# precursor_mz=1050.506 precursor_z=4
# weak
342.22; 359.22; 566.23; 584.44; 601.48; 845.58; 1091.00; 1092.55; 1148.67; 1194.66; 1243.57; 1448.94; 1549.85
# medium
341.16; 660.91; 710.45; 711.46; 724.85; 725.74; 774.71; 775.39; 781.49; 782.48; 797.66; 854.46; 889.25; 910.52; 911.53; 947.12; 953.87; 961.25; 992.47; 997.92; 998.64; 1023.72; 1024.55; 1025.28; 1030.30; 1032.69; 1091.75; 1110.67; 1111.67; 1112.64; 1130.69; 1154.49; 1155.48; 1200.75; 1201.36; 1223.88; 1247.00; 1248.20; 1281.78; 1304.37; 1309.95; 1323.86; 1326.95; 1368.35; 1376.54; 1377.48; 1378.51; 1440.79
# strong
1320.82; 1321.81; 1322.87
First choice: NPFNKPNIETGENHN(+0.98)GQSISNENDVKPISIEAPQFYR - 60%; NPFNKPNIETGEN(+0.98)HNGQSISNENDVKPISIEAPQFYR - 10%; NPFNKPNIETGENHNGQSISNEN(+0.98)DVKPISIEAPQFYR - 10%; NPFNKPNIETGENHNGQSISN(+0.98)ENDVKPISIEAPQFYR - 5%
Taxon: Saccharomyces cerevisiae | Measured neutral mass: 4197.995 Da
Interpreted peaks for the first candidate: b3-H2O 341.16; b3 359.22; b5-NH3 584.44; b5 601.48; y11^2 or b18^3 660.91; y5 710.45; y5+i 711.46; y12^2 724.85; y13^2 774.71; y6 781.49; y6+i 782.48; b15^2 854.46; y15^2 889.25; y7 910.52; y7+i 911.53; b17^2 947.12; y8 1023.72; y8+i 1024.55; y9 1110.67; y9+i 1111.67; b11-H2O 1194.66; y10 1223.88; y22^2 1247.00; y23^2 1304.37; y11 1320.82; y11+i 1321.81; b24^2 1326.95; b25^2 1376.54; y12 1448.94

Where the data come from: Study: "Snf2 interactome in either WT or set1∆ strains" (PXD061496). Biological source: Saccharomyces cerevisiae. Cleaved with trypsin. Instrument of acquisition: Orbitrap Fusion. The fragment scans are low resolution (about ±0.5 m/z).